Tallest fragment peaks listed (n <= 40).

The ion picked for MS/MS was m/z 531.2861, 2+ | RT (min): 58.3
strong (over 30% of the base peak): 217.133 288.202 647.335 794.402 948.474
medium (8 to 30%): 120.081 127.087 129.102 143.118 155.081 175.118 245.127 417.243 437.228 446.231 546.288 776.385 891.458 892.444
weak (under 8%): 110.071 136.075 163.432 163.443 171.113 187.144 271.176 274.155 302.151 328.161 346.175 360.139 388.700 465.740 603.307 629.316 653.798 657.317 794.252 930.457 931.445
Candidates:
* LGPFTEELR, probability 0.99
Modified residues: none
Calculated mass: 1060.5553 Da
Mass error: +2.2 ppm
Intensity explained: 92%
Cleavages seen: 8 of 8
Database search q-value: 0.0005
Precursor neutral mass: 1060.558 Da
Residues whose order the peaks leave open: none
Fragment matches: imm. F = 120.081; int(GP-CO) = 127.087; a(2)+ = 143.118; int(GP) = 155.081; b(2)+ = 171.113; y(1)+ = 175.118; int(PF-CO) = 217.133; int(PF) = 245.127; y(2)-NH3+ = 271.176; y(2)+ = 288.202; int(GPF) = 302.151; int(PFT) = 346.175; int(TEE) = 360.139; y(6)-H2O++ = 388.700; y(3)+ = 417.243; y(7)-H2O++ = 437.228; y(7)++ = 446.231; y(8)-H2O++ = 465.740; y(4)+ = 546.288; y(5)+ = 647.335; y(6)-H2O+ = 776.385; y(6)+ = 794.402; y(7)+ = 891.458; y(8)-H2O+ = 930.457; y(8)-NH3+ = 931.445; y(8)+ = 948.474

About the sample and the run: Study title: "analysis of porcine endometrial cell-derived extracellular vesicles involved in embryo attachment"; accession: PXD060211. The biological source of the sample is Sus scrofa domesticus. Conditions of this sample: strain: primary endometrial cells; material: extracellular vesicles from cell culture medium; medium: DMEM without fetal bovine serum. Protease for the digest: trypsin. Spectra from Q Exactive.